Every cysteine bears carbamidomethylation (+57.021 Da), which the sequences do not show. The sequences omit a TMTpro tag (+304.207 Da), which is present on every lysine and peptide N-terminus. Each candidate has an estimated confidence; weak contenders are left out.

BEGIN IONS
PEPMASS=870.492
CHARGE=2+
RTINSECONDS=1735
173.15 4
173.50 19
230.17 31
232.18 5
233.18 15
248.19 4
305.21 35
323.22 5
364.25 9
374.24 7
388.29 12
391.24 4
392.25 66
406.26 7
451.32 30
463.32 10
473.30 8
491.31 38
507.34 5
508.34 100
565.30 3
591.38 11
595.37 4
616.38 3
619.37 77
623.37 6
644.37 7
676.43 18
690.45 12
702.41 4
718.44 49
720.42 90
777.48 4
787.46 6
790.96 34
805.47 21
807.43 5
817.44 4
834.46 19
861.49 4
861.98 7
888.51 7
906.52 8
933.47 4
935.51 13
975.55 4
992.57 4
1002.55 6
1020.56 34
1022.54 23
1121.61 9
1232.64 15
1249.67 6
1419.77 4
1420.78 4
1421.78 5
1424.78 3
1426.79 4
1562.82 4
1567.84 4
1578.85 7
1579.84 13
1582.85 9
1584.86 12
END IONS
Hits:
1) SVQVSTNPDGK, probability 99%
PTMs: only the fixed ones; Molecular formula: C62[13C]14H128N16[15N]4O25; Monoisotopic mass: 1738.9711 Da; Intensity explained: 73%; Cleavages seen: 10 of 10; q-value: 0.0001; Measured neutral mass: 1738.969 Da; Residues the ladder does not order: none
Identified fragments: 451.32 [y1], 508.34 [y2], 623.37 [y3], 720.42 [y4], 834.46 [y5], 935.51 [y6], 1022.54 [y7], 1121.61 [y8], 1249.67 [y9], 392.25 [b1], 491.31 [b2], 619.37 [b3], 718.44 [b4], 805.47 [b5], 906.52 [b6], 1020.56 [b7], 1232.64 [b9], 702.41 [y4-H2O], 817.44 [y5-NH3], 473.30 [b2-H2O], 787.46 [b5-H2O], 888.51 [b6-H2O], 1002.55 [b7-H2O], 364.25 [a1], 463.32 [a2], 591.38 [a3], 690.45 [a4], 777.48 [a5], 992.57 [a7], 861.49 [prec-H2O^2+], 861.98 [prec-NH3^2+], 305.21 [whole tag]

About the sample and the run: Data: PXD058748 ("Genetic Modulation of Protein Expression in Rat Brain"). The sample analysed here came from Rattus norvegicus. Sample details: material: whole brain. Protein digestion was performed with trypsin. These are HCD spectra acquired on Orbitrap Fusion.